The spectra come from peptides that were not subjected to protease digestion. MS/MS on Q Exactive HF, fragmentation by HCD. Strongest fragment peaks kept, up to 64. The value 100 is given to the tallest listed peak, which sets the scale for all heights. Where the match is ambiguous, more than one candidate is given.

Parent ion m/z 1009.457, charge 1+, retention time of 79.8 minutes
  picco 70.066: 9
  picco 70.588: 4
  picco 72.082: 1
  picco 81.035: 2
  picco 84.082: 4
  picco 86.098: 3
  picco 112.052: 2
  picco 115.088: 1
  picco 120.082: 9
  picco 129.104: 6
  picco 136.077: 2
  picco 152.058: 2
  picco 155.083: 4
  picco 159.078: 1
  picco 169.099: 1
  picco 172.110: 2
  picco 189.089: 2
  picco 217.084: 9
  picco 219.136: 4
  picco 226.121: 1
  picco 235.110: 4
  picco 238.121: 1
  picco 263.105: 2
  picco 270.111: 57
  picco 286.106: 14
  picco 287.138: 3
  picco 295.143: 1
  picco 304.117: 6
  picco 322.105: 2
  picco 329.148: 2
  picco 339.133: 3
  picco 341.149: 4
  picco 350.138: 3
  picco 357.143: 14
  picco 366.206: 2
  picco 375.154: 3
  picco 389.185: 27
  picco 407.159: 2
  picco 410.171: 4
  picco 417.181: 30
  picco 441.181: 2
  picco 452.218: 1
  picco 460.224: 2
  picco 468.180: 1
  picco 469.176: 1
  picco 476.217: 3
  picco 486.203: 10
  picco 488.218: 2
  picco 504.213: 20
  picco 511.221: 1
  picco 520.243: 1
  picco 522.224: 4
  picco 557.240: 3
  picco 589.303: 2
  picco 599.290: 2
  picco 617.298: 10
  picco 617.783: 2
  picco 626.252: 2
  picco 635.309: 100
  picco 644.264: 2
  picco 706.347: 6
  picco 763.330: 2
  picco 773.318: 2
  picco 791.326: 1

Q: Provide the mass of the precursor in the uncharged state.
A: 1008.450 Da, which is the difference m/z − 1.00728 multiplied by 1.

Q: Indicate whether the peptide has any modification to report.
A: None.

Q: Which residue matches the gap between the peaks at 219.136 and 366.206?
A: Measured gap 147.070 versus residue mass 147.068: a match to phenylalanine (F).

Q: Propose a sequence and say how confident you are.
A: {"SESAPGDFSL": "99%"}

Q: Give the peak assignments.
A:
  219.136 y(2)+
  366.206 y(3)+
  635.309 y(6)+
  706.347 y(7)+
  217.084 b(2)+
  304.117 b(3)+
  375.154 b(4)+
  644.264 b(7)+
  791.326 b(8)+
  520.243 y(5)-H2O+
  617.298 y(6)-H2O+
  511.221 b(6)-H2O+
  626.252 b(7)-H2O+
  773.318 b(8)-H2O+
  189.089 a(2)+
  763.330 a(8)+
  226.121 APG internal
  270.111 PGD internal
  341.149 APGD internal
  350.138 DFS internal
  407.159 GDFS internal
  417.181 PGDF internal
  504.213 PGDFS internal
  70.066 P immonium
  86.098 L/I immonium
  120.082 F immonium

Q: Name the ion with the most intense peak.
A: m/z 635.309 = y(6)+; the last 6 residues (PGDFSL), charge 1+.

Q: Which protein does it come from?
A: Growth factor receptor-bound protein 2 (GRB2, P62993), residues 88 to 97.